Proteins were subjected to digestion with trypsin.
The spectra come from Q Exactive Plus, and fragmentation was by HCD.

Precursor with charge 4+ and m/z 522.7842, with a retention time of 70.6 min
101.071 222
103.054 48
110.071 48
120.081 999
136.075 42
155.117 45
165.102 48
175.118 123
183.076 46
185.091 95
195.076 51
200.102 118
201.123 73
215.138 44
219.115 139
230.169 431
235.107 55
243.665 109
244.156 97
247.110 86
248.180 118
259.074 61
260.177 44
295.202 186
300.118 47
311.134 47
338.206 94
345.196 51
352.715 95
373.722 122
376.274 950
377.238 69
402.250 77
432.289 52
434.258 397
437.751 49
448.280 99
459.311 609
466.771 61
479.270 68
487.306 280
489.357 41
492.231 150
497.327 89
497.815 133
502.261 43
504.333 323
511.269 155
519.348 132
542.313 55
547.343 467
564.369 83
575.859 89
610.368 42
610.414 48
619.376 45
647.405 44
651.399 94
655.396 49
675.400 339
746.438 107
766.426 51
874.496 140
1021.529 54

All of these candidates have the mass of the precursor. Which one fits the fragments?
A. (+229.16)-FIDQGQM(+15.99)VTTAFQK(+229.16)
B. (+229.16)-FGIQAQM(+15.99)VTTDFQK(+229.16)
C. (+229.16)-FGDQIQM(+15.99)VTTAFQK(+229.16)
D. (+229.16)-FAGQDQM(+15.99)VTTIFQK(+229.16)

Option B.

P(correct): 99%
What each peak is:
mz,ion
101.07,Imm-Q
120.08,Imm-F
200.10,internal QA
201.12,internal VT
219.12,internal M(+15.99)V-CO
230.17,intact tag
244.16,y2-NH3++
247.11,internal M(+15.99)V
376.27,y1+
377.24,b1+
434.26,b2+
487.31,y2-NH3+
504.33,y2+
519.35,a3+
547.34,b3+
647.41,a4+
651.40,y3+
675.40,b4+
746.44,b5+
766.43,y4+
874.50,b6+
1021.53,b7+